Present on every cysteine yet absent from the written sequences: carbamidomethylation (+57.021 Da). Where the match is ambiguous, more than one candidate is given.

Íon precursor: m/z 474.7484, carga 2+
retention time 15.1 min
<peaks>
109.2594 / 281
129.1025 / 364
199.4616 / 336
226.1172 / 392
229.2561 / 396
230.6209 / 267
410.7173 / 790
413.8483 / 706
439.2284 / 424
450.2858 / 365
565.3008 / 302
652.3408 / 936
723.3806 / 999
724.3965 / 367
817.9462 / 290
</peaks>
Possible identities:
#1 AGPASDFRK: 0.99
Precursor mass error: -0.2 ppm
Intensity explained: 63%
Cleavages seen: 6 of 8
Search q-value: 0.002
Measured neutral mass: 947.482 Da
Order not shown by the fragments: F7-K9
Interpreted peaks: [(129.1025, "y1-H2O"), (226.1172, "b3"), (410.7173, "y7++"), (439.2284, "y8++"), (450.2858, "y3"), (565.3008, "y4"), (652.3408, "y5"), (723.3806, "y6")]

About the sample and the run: Recorded for this sample: organism: Plasmodium falciparum. The sample was digested using trypsin. Fragmentation was done with HCD.